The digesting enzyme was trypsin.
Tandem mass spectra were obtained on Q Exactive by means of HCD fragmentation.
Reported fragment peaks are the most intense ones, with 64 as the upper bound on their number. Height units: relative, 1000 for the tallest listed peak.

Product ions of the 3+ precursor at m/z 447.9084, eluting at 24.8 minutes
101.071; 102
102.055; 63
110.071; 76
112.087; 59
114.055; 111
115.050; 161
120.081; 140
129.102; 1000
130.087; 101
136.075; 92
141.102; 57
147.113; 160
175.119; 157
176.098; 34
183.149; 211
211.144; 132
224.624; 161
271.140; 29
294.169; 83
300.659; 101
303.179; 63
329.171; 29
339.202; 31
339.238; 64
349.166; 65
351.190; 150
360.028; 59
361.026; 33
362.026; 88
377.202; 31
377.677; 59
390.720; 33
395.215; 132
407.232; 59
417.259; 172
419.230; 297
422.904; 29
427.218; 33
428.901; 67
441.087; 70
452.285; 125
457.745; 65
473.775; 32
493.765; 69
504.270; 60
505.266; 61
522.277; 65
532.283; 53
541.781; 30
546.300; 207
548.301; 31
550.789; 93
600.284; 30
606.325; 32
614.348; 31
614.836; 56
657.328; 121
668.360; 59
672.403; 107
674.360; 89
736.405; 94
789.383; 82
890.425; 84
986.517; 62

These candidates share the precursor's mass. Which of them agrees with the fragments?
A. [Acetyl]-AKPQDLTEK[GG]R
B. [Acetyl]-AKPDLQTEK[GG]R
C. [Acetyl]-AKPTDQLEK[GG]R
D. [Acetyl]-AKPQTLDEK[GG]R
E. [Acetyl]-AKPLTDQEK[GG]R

E, peptide [Acetyl]-AKPLTDQEK[GG]R.

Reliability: secure, 99%
Annotation:
mz,ion
175.119,y1
417.259,y2
546.300,y3
674.360,y4
789.383,y5
890.425,y6
550.789,y8++
614.836,y9++
114.055,b1
339.202,b3
452.285,b4
668.360,b6
657.328,y4-NH3
329.171,y4-NH3++
541.781,y8-H2O++
606.325,y9-NH3++
339.238,internal-KPL
427.218,internal-PLTD
101.071,imm Q
102.055,imm E
112.087,imm R-NH3